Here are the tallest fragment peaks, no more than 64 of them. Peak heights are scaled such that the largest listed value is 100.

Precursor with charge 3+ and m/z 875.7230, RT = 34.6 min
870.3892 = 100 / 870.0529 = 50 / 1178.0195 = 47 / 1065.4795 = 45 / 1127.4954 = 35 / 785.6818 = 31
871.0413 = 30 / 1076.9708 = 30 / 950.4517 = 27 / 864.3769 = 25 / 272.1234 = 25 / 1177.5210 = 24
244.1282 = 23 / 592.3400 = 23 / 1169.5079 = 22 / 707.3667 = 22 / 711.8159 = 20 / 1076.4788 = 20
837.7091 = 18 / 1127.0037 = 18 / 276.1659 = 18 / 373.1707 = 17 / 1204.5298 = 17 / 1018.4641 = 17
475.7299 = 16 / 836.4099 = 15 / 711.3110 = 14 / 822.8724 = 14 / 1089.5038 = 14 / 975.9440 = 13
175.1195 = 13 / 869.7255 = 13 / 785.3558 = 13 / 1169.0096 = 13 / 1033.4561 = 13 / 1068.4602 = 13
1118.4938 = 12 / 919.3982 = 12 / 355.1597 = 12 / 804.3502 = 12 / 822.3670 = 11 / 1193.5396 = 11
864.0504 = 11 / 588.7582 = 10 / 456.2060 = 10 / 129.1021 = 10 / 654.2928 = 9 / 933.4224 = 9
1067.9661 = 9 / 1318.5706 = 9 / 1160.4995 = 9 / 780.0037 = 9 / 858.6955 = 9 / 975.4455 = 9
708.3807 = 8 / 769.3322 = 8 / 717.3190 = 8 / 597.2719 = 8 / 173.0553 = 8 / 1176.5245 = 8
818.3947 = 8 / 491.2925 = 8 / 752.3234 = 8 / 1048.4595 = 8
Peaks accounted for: {"y1": 175.1195, "y2": 276.1659, "y4": 491.2925, "y5": 592.3400, "y6": 707.3667, "y7": 836.4099, "y8": 950.4517, "y8++": 475.7299, "y9": 1065.4795, "y10": 1193.5396, "y10++": 597.2719, "y11++": 654.2928, "y12++": 711.3110, "y14++": 804.3502, "y17++": 975.4455, "y19++": 1076.4788, "y20++": 1127.0037, "y21++": 1177.5210, "b2": 173.0553, "b3": 272.1234, "b4": 373.1707, "b9": 919.3982, "b10": 1018.4641, "b11": 1089.5038, "b12": 1204.5298, "b13": 1318.5706, "y7-H2O": 818.3947, "y8-NH3": 933.4224, "y9-NH3": 1048.4595, "y10-NH3++": 588.7582, "y19-NH3++": 1067.9661, "y21-NH3++": 1169.0096, "b4-H2O": 355.1597, "b5-H2O": 456.2060, "a3": 244.1282, "y12++ isotope": 711.8159, "y17++ isotope": 975.9440, "y19-NH3++ isotope": 1068.4602, "y19++ isotope": 1076.9708, "y20++ isotope": 1127.4954, "y21-NH3++ isotope": 1169.5079, "y21++ isotope": 1178.0195}
Leading candidate: N[Deamidated]GVTTSDKDVADNNQDNEDTSKTR
Conf.: 99%
Modified residues: deamidation on N1 | Formula: C101H165N33O49 | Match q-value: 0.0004 | Precursor neutral mass: 2624.147 Da | Residues whose order the peaks leave open: N1-G2, S6-D7, K8-D9, S21-K22

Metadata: The peptides result from digestion with trypsin. These are HCD spectra acquired on Orbitrap Exploris 480.